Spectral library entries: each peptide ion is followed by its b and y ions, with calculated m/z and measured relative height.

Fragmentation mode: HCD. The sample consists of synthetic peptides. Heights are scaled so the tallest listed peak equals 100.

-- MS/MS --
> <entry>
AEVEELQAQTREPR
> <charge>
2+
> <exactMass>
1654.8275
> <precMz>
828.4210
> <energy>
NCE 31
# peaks
175.119 / 8 [y1]
201.087 / 12 [b2]
272.172 / 100 [y2]
300.155 / 6 [b3]
401.214 / 5 [y3]
429.198 / 5 [b4]
493.262 / 2 [y8++]
549.804 / 16 [y9++]
557.315 / 1 [y4]
558.241 / 8 [b5]
614.326 / 19 [y10++]
658.363 / 2 [y5]
671.325 / 6 [b6]
678.847 / 2 [y11++]
728.381 / 39 [y12++]
741.365 / 1 [b13++]
786.422 / 2 [y6]
799.383 / 3 [b7]
857.459 / 3 [y7]
870.420 / 2 [b8]
985.517 / 3 [y8]
998.479 / 1 [b9]
1098.601 / 2 [y9]
1099.527 / 1 [b10]
1227.644 / 2 [y10]
1255.628 / 5 [b11]
1356.687 / 14 [y11]
1384.670 / 49 [b12]
1481.723 / 2 [b13]

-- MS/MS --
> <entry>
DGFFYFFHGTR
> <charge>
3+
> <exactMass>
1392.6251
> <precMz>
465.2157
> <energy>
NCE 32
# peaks
173.056 / 19 [b2]
175.119 / 14 [y1]
235.627 / 49 [y4++]
276.167 / 4 [y2]
309.161 / 35 [y5++]
320.124 / 11 [b3]
333.188 / 56 [y3]
382.696 / 53 [y6++]
464.227 / 67 [y7++]
470.247 / 82 [y4]
537.761 / 31 [y8++]
617.315 / 97 [y5]
764.384 / 100 [y6]
927.447 / 31 [y7]
1074.516 / 5 [y8]

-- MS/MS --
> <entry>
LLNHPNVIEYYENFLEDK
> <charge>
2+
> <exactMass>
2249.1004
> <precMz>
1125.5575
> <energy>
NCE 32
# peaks
147.113 / 31 [y1]
262.140 / 61 [y2]
391.182 / 29 [y3]
478.277 / 77 [b4]
504.266 / 55 [y4]
651.335 / 23 [y5]
765.378 / 31 [y6]
788.441 / 39 [b7]
894.420 / 35 [y7]
901.525 / 34 [b8]
1030.568 / 39 [b9]
1057.484 / 33 [y8]
1193.631 / 56 [b10]
1220.547 / 35 [y9]
1349.590 / 24 [y10]
1485.737 / 37 [b12]
1772.838 / 100 [y14]

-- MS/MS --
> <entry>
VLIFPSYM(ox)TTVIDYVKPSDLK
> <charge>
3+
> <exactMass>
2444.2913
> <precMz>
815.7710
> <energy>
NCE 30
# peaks
147.113 / 5 [y1]
213.160 / 100 [b2]
260.197 / 29 [y2]
326.244 / 52 [b3]
375.224 / 1 [y3]
462.256 / 1 [y4]
473.312 / 6 [b4]
475.271 / 2 [y8++]
532.785 / 1 [y9++]
559.309 / 37 [y5]
589.327 / 2 [y10++]
687.404 / 14 [y6]
739.909 / 3 [y13++]
786.472 / 5 [y7]
813.426 / 3 [y14++]
894.958 / 4 [y15++]
938.474 / 7 [y16++]
949.535 / 9 [y8]
987.000 / 74 [y17++]
1060.535 / 26 [y18++]
1064.562 / 11 [y9]
1117.077 / 4 [y19++]
1177.646 / 13 [y10]
1276.715 / 6 [y11]
1377.762 / 4 [y12]
1478.810 / 4 [y13]
1625.845 / 2 [y14]

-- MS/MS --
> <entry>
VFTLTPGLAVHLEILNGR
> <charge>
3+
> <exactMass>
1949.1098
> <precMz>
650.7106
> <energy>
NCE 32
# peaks
175.119 / 9 [y1]
247.144 / 25 [b2]
346.183 / 5 [y3]
348.192 / 11 [b3]
459.267 / 5 [y4]
476.272 / 10 [y8++]
561.325 / 5 [y10++]
572.352 / 6 [y5]
617.867 / 4 [y11++]
646.378 / 7 [y12++]
694.904 / 100 [y13++]
701.394 / 16 [y6]
745.428 / 33 [y14++]
746.432 / 8 [b14++]
801.970 / 3 [y15++]
814.478 / 17 [y7]
852.494 / 7 [y16++]
951.537 / 35 [y8]
1050.605 / 14 [y9]
1121.643 / 8 [y10]
1234.727 / 3 [y11]
1291.748 / 3 [y12]
1388.801 / 9 [y13]

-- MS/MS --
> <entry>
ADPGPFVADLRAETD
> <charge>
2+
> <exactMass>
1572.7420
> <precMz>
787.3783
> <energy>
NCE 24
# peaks
134.045 / 1 [y1]
187.071 / 1 [b2]
235.092 / 1 [y2]
284.124 / 1 [b3]
341.146 / 2 [b4]
364.135 / 1 [y3]
435.172 / 1 [y4]
438.198 / 1 [b5]
568.783 / 1 [y10++]
585.267 / 1 [b6]
591.273 / 1 [y5]
605.814 / 1 [b12++]
617.309 / 8 [y11++]
645.820 / 1 [y12++]
670.336 / 1 [b13++]
684.335 / 5 [b7]
694.346 / 100 [y13++]
704.357 / 3 [y6]
720.859 / 1 [b14++]
751.860 / 2 [y14++]
755.372 / 1 [b8]
819.384 / 2 [y7]
870.399 / 1 [b9]
890.421 / 7 [y8]
983.483 / 1 [b10]
989.490 / 2 [y9]
1136.558 / 1 [y10]
1139.584 / 1 [b11]
1210.621 / 1 [b12]
1233.611 / 2 [y11]
1290.632 / 2 [y12]
1339.664 / 1 [b13]
1387.685 / 1 [y13]